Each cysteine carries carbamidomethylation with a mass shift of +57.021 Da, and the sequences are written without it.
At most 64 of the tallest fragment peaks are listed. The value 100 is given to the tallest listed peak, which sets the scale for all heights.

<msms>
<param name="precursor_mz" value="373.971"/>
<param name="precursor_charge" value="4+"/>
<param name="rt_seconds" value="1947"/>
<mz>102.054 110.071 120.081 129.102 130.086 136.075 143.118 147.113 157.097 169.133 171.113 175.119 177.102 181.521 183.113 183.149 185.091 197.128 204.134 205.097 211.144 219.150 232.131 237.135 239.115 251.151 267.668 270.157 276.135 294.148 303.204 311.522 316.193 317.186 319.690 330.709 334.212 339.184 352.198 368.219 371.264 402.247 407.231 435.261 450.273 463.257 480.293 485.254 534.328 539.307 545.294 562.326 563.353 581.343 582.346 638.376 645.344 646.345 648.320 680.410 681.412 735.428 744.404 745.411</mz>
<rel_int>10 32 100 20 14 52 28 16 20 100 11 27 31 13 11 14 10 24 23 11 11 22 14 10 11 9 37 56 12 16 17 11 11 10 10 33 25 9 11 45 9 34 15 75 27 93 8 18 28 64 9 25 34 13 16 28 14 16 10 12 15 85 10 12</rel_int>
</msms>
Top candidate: YK[Trimethyl]EVPVPVHVQR - very likely
Chemical formula: C70H113N19O17
Monoisotopic mass: 1491.8562 Da
Intensity explained: 53%
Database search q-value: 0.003
Protein: Alveolin domain containing intermediate filament IMC4 (ALV4, A0A125YPZ0)
Precursor neutral mass: 1491.855 Da
Assigned peaks: 175.12 is y1, 402.25 is y3, 539.31 is y4, 270.16 is y4²⁺, 638.38 is y5, 319.69 is y5²⁺, 735.43 is y6, 368.22 is y6²⁺, 334.21 is b2, 463.26 is b3, 232.13 is b3²⁺, 562.33 is b4, 317.19 is b2-NH3, 545.29 is b4-NH3, 435.26 is a3, 534.33 is a4, 169.13 is internal-VP-CO, 197.13 is internal-VP, 237.14 is internal-VH, 102.05 is Imm-E, 110.07 is Imm-H, 136.08 is Imm-Y

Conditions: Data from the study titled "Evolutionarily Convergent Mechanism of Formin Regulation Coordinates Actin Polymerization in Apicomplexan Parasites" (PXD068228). The sample analysed here came from Toxoplasma gondii ME49. Recorded for this sample: strain: ME49; extract: in-gel tryptic digest. The proteins underwent trypsin digestion. The instrument used was Orbitrap Eclipse.